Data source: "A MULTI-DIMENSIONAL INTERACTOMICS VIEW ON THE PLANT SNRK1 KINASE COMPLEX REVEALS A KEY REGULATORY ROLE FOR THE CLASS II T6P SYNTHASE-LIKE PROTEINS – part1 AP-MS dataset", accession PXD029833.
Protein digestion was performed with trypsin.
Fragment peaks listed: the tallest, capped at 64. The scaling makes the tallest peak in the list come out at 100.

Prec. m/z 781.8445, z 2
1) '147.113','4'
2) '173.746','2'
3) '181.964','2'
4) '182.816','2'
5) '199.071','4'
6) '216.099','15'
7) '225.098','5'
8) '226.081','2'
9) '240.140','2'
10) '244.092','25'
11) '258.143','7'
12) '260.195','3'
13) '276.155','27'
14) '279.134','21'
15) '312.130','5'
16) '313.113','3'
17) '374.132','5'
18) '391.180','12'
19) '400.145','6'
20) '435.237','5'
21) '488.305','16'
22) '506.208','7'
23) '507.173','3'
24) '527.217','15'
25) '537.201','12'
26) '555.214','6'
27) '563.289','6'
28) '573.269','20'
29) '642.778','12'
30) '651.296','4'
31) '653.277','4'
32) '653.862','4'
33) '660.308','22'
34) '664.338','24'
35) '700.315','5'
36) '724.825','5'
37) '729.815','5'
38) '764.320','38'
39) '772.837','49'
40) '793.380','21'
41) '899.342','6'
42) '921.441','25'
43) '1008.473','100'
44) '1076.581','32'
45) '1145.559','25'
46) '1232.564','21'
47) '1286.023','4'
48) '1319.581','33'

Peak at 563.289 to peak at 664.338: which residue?
The gap comes to 101.049. The residue that fits is threonine (T), residue mass 101.048.

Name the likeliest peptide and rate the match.
NESSHSQETQRPY - 99%

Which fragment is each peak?
216.099: a2+ | 225.098: internal SH | 226.081: b2-H2O+ | 244.092: b2+ | 279.134: y2+ | 312.130: internal SSH | 313.113: b3-H2O+ | 400.145: b4-H2O+ | 435.237: y3+ | 527.217: a5+ | 537.201: b5-H2O+ | 555.214: b5+ | 563.289: y4+ | 573.269: y9++ | 642.778: b11++ | 651.296: y11-H2O++ | 660.308: y11++ | 664.338: y5+ | 724.825: y12++ | 772.837: parent-H2O++ | 793.380: y6+ | 899.342: b8+ | 921.441: y7+ | 1008.473: y8+ | 1232.564: y10+ | 1319.581: y11+